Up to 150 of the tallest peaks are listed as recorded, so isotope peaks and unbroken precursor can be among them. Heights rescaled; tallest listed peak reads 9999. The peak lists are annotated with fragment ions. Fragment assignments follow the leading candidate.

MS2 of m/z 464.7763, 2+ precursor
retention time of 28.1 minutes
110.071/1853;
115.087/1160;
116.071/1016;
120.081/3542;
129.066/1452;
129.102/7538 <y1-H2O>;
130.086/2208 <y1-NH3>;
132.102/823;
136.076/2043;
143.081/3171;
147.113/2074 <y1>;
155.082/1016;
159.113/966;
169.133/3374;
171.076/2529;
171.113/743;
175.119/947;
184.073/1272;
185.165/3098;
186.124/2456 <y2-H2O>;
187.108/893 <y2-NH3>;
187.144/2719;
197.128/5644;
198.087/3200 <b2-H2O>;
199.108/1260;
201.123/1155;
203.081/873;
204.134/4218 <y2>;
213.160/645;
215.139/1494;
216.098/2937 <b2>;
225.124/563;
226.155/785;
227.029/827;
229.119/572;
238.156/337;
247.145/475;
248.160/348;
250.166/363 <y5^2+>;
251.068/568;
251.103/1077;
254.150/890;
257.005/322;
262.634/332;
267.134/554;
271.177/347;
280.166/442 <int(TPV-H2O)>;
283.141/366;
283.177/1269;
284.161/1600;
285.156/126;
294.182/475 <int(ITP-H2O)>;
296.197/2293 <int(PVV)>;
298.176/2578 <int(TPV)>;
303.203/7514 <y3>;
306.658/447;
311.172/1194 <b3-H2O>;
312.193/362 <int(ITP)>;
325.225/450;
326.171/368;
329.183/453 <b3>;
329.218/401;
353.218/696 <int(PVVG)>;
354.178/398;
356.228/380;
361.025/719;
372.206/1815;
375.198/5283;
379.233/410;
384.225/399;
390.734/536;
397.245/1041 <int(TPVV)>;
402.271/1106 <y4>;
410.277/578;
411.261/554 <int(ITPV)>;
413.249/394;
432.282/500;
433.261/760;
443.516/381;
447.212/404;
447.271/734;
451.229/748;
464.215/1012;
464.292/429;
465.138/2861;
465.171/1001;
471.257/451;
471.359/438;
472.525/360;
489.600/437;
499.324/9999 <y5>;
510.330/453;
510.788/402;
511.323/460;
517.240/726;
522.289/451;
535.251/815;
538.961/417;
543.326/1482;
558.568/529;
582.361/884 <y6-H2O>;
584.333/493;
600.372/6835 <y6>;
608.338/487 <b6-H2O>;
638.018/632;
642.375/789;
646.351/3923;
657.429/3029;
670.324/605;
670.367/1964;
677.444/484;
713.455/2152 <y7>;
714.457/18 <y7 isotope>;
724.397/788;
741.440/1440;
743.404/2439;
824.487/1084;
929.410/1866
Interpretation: NTITPVVGK, probability 99%
PTMs: none; Molecular formula: C41H73N11O13; Mass error: -1.0 ppm; Backbone bonds with an ion: 7 of 8; Protein match: Chromodomain-helicase-DNA-binding protein 8 (CHD8, Q9HCK8); Location: 534-542; Protein's organism: Homo sapiens; Residues whose order the peaks leave open: N1-T2

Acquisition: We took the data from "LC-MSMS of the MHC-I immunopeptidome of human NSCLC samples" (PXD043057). This sample is of Homo sapiens origin. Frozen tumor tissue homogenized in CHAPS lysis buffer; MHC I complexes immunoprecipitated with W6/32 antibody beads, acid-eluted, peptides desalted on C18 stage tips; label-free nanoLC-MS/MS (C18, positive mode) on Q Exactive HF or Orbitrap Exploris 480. Experimental condition: material: lung tumor tissue; clinical group: non-small cell lung carcinoma; extract: MHC class I immunoprecipitation (W6/32), eluted peptides. Protease: none.